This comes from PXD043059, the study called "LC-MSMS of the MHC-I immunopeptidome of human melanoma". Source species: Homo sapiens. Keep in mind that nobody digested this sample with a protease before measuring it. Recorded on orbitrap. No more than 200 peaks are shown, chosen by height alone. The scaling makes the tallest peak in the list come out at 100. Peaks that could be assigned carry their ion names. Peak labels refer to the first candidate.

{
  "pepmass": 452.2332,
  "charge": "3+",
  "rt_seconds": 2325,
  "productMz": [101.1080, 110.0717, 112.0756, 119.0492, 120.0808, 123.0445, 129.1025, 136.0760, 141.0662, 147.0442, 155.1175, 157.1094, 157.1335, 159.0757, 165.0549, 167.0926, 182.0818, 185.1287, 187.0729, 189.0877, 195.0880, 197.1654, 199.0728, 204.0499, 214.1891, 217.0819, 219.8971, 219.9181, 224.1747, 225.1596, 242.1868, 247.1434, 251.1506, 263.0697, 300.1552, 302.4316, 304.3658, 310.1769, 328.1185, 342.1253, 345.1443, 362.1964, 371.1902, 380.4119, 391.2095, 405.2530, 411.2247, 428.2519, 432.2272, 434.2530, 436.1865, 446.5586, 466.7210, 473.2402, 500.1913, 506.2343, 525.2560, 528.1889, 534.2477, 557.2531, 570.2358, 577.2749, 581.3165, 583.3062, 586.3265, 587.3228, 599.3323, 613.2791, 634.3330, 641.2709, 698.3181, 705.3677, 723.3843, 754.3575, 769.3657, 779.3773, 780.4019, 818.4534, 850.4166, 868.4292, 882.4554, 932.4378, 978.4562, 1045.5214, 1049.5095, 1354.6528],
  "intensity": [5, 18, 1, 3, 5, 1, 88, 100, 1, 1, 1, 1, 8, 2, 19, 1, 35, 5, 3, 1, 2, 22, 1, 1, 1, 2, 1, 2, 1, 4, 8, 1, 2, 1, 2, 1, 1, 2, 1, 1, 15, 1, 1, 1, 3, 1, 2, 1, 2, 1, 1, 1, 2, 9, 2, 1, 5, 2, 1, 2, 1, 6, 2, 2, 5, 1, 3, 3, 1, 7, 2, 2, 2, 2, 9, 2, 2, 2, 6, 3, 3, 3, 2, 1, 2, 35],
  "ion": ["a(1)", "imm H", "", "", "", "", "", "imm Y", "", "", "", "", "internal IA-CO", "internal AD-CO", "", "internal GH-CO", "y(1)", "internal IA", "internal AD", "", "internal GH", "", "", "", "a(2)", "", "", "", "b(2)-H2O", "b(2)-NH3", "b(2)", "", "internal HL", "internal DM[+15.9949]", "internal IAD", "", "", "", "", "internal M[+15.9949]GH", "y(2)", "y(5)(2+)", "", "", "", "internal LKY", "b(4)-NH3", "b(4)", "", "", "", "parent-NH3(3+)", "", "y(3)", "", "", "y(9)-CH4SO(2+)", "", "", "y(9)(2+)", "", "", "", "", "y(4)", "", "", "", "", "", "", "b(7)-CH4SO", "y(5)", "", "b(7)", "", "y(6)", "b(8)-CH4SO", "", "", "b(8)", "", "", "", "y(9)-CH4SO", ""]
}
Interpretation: KIADM[+15.9949]GHLKYY
ID confidence: 99%
Formula: C62H95N15O17S
Calculated monoisotopic mass: 1353.6751 Da
Precursor mass error: +2.0 ppm
Bond coverage: 8 of 10
Precursor neutral mass: 1353.678 Da